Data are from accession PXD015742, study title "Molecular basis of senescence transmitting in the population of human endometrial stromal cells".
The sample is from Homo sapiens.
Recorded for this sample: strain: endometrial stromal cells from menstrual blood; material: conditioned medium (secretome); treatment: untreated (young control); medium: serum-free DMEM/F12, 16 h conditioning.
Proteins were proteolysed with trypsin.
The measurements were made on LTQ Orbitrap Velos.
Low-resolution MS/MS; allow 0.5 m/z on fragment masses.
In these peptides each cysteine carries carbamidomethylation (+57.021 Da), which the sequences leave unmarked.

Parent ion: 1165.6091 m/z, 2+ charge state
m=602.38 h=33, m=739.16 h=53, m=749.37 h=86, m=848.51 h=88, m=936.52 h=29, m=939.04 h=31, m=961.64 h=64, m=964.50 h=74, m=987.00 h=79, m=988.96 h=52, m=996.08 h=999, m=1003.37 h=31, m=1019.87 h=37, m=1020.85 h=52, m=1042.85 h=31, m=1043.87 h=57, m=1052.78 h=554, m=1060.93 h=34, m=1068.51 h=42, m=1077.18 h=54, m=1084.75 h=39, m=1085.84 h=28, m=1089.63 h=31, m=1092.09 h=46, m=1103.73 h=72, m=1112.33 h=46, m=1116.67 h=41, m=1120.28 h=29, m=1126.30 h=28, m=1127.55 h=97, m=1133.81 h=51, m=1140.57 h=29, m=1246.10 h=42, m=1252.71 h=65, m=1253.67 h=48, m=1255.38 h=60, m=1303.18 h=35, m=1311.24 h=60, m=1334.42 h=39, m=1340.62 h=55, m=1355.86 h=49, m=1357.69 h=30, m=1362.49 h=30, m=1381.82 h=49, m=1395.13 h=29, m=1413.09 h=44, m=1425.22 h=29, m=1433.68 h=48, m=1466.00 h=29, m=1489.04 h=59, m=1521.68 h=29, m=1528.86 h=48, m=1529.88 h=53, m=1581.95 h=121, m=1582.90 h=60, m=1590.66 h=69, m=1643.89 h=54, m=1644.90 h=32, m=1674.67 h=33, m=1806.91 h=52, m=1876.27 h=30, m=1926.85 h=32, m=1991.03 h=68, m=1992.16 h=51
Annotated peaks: y6 = 602.38; y7 = 749.37; y8 = 848.51; y9 = 961.64; y10 = 1089.63; y11 = 1252.71; y12 = 1381.82; y13 = 1528.86; y14 = 1643.89; y15 = 1806.91; y17 = 1991.03; y17(2+) = 996.08; y18(2+) = 1052.78; b13 = 1581.95; y11 M+1 = 1253.67; y13 M+1 = 1529.88; b13 M+1 = 1582.90; y14 M+1 = 1644.90; y17 M+1 = 1992.16
Candidate: IILPSYDM[+15.9949]EYQIVFEGVIGK
Estimated probability: 0.99
Mods: oxidation on M8 | Molecular formula: C109H168N22O32S | Share of listed intensity explained: 56% | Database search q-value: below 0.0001 | From protein: Neuropilin-2 (NRP2, O60462) | Protein positions: 759-778 | Species: Homo sapiens | Stretches of unproven order: P4-S5, E15-K20